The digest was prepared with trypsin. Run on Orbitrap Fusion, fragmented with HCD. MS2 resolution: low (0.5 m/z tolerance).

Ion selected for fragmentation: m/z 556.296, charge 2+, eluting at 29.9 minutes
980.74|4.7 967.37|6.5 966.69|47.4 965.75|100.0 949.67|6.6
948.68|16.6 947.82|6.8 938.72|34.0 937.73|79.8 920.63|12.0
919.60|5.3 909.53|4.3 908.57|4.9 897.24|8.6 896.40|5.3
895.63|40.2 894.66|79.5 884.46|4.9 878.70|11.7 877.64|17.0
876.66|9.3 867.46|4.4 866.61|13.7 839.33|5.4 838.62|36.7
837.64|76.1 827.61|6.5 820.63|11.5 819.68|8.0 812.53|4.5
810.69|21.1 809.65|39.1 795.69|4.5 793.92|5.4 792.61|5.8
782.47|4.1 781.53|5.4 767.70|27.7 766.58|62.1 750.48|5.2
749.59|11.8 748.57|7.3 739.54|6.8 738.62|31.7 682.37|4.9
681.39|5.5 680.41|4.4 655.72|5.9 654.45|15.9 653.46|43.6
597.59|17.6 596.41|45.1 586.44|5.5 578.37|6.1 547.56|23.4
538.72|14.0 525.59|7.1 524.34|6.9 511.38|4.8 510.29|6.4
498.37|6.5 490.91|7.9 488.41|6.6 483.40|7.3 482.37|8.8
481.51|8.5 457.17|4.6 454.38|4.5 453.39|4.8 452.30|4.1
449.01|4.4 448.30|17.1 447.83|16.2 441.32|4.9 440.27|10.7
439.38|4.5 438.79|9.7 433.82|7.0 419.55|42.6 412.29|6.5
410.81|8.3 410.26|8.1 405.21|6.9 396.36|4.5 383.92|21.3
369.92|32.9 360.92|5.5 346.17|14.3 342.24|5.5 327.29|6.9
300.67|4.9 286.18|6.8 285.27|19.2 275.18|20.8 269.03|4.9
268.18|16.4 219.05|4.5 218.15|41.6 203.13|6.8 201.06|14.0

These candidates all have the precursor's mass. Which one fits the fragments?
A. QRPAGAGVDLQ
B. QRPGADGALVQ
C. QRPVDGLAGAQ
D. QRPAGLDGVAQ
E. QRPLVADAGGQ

C: QRPVDGLAGAQ. b and y ion matches: 6 for A, 9 for B, 17 for C, 12 for D and 6 for E.

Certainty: 99%
Ions assigned: b10 (965.75), b9 (894.66), b8 (837.64), b7 (766.58), b10 isotope (966.69), b5 (596.41), b6 (653.46), b8^2 (419.55), y2 (218.15), b9 isotope (895.63), b8 isotope (838.62), b7 isotope (767.70), p-18^2 (547.56), b7^2 (383.92), y3 (275.18), b2 (285.27), b5 isotope (597.59), b9-17 (877.64), b10-17 (948.68), b2-17 (268.18), b6 isotope (654.45), y4 (346.17), a9 (866.61), b7-17 (749.59), b9-17 isotope (878.70), b8-17 (820.63), b9-18 (876.66), b4 (481.51), b8-18 (819.68), b7-18 (748.57), b10-17 isotope (949.67), y9 (827.61), b5-18 (578.37), b7-17 isotope (750.48), a4 (453.39)